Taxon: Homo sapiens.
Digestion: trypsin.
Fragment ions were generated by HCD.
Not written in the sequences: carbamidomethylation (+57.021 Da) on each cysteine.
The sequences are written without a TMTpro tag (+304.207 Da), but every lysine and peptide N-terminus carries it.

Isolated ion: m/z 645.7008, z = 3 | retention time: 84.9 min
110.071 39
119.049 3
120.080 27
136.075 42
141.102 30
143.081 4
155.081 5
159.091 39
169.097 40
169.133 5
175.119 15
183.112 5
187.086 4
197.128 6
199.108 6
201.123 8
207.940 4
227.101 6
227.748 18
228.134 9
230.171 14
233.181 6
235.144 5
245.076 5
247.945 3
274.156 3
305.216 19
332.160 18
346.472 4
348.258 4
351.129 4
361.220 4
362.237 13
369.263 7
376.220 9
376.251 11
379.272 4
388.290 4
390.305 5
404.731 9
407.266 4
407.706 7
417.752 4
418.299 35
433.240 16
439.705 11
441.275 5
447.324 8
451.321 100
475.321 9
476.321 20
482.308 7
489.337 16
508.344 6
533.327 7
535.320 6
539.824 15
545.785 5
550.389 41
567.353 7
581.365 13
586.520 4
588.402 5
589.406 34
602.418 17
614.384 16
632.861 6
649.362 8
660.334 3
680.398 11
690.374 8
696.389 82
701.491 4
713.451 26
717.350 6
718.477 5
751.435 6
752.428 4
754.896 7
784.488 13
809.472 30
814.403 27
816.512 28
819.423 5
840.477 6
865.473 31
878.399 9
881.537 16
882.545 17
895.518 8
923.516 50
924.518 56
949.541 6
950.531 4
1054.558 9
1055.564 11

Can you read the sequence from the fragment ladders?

The precursor ion (m/z 645.7008, charge 3+) has a neutral mass of 1934.081 Da.

y-ion series, C-terminus onward, starting at 19.018 (water plus a proton):
y1 451.321: +432.303 = K(+304.21)
y2 550.389: +99.068 = V
y3 713.451: +163.062 = Y
y4 784.488: +71.037 = A
y5 881.537: +97.049 = P
Difference between MH+ and the last y ion: 1053.55 = a stretch of undetermined residues

Beginning at a proton (1.007), read the b ions from the N-terminus:
b1 418.299: +417.292 = L/I with the terminal +304.21
b2 581.365: +163.066 = Y
b3 696.389: +115.024 = D
b4 809.472: +113.083 = L/I
b5 923.516: +114.044 = N
b6 1054.558: +131.042 = M

Sequence matched: LYDLNMPAYVK (theoretical mass 1934.083 Da). Telling L from I takes more than these masses.

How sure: 99%
Annotated peaks: 136.075 [immonium Y]; 305.216 [whole tag]; 332.160 [internal-PAY]; 390.305 [a1]; 418.299 [b1]; 441.275 [y5++]; 451.321 [y1]; 550.389 [y2]; 581.365 [b2]; 696.389 [b3]; 713.451 [y3]; 784.488 [y4]; 809.472 [b4]; 881.537 [y5]; 882.545 [y5 iso1]; 895.518 [a5]; 923.516 [b5]; 924.518 [b5 iso1]; 1054.558 [b6]; 1055.564 [b6 iso1]